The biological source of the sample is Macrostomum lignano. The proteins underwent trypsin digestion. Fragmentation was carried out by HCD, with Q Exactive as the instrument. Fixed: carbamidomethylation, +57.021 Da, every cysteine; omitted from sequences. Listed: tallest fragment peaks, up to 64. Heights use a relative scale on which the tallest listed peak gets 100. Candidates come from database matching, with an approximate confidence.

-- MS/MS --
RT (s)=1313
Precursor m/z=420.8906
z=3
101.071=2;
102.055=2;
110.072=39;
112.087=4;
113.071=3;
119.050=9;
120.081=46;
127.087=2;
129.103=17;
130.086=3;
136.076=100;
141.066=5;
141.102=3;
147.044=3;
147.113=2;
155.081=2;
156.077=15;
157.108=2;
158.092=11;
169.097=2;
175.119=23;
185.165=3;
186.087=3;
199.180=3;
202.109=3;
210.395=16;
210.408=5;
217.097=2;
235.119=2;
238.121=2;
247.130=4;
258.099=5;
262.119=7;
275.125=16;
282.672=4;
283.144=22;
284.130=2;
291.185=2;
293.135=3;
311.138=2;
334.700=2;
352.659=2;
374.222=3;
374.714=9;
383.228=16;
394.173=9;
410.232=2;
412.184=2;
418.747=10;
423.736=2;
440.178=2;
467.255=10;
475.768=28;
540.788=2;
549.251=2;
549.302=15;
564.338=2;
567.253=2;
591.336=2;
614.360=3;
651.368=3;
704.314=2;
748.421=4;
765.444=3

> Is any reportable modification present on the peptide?
No, there is none to report.

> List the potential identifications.
YFNAPSHIRR 99%

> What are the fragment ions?
Y immonium at 136.076, F immonium at 120.081, H immonium at 110.072, y8++ at 475.768, y1 at 175.119, a2 at 283.144, y6++ at 383.228, y9++ at 549.302, y1-NH3 at 158.092, y7++ at 418.747, y8-NH3++ at 467.255, y6-NH3++ at 374.714, int. FN at 262.119, y4-NH3++ at 282.672, y6-NH3 at 748.421, R-NH3 immonium at 112.087, int. NA at 186.087, int. AP-CO at 141.102, y6-H2O++ at 374.222, y6 at 765.444, y5-NH3 at 651.368, y9-NH3++ at 540.788, y4++ at 291.185, y1-H2O at 157.108, y7-NH3++ at 410.232, int. PSHIR at 591.336, int. AP at 169.097, b2 at 311.138, y5++ at 334.700, y4-NH3 at 564.338

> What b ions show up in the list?
b2.

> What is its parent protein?
KOW domain-containing protein (A0A1I8GE18), residues 18 to 27 (not unique: other genes encoding it, 8).